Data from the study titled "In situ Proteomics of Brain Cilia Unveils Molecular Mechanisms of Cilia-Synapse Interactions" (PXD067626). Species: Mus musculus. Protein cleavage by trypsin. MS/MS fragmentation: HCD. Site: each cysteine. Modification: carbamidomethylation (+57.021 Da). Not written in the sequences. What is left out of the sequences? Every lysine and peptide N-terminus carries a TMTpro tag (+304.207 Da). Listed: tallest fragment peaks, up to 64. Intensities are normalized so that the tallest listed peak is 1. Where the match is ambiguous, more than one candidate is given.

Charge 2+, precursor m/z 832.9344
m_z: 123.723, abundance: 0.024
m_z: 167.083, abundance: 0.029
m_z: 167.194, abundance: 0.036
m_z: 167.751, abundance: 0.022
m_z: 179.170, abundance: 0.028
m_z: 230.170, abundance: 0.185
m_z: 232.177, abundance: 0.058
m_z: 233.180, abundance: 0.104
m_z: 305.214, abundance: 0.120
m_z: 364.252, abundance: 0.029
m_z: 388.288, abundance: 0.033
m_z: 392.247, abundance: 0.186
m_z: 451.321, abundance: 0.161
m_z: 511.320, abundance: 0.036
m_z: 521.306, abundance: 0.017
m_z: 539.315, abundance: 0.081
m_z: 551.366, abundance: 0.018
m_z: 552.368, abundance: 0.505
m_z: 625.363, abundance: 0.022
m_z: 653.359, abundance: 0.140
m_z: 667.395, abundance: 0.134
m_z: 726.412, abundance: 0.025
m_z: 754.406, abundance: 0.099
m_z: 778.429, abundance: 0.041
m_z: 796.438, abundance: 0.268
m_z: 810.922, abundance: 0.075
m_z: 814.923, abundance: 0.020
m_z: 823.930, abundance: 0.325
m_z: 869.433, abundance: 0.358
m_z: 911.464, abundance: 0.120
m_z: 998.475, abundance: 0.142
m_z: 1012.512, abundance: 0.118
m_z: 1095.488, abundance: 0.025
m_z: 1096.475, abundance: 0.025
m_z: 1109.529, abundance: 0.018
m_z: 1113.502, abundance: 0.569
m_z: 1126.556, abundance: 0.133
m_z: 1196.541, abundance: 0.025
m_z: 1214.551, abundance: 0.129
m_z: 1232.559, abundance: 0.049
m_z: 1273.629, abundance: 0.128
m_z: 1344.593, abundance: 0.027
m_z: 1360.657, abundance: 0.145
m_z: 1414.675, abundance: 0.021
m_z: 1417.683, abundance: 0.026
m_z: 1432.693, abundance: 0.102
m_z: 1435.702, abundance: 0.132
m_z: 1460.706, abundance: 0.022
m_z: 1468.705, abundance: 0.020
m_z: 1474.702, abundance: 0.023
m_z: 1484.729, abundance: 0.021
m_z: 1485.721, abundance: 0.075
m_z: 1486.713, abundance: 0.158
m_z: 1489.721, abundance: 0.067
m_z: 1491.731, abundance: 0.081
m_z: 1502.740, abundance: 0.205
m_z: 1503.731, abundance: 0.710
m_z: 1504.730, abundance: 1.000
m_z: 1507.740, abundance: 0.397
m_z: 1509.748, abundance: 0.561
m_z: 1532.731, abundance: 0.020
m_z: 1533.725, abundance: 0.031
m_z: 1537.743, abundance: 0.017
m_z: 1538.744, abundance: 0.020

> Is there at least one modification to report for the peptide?
None.

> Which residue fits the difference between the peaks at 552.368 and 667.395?
Gap: 115.027 | Match: aspartate (D) | Residue mass: 115.027

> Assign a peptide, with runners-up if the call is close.
SFNTDEDTK
Chance of being right: 99%
Lower-ranked matches: none

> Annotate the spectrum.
{"451.32": "y1", "552.37": "y2", "667.40": "y3", "796.44": "y4", "911.46": "y5", "1012.51": "y6", "1126.56": "y7", "1273.63": "y8", "392.25": "b1", "539.32": "b2", "653.36": "b3", "754.41": "b4", "869.43": "b5", "998.48": "b6", "1113.50": "b7", "1214.55": "b8", "778.43": "y4-H2O", "1109.53": "y7-NH3", "521.31": "b2-H2O", "1095.49": "b7-H2O", "1096.48": "b7-NH3", "1196.54": "b8-H2O", "364.25": "a1", "511.32": "a2", "625.36": "a3", "726.41": "a4", "823.93": "parent-H2O 2+", "305.21": "cleaved tag"}

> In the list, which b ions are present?
b1, b2, b3, b4, b5, b6, b7 and b8.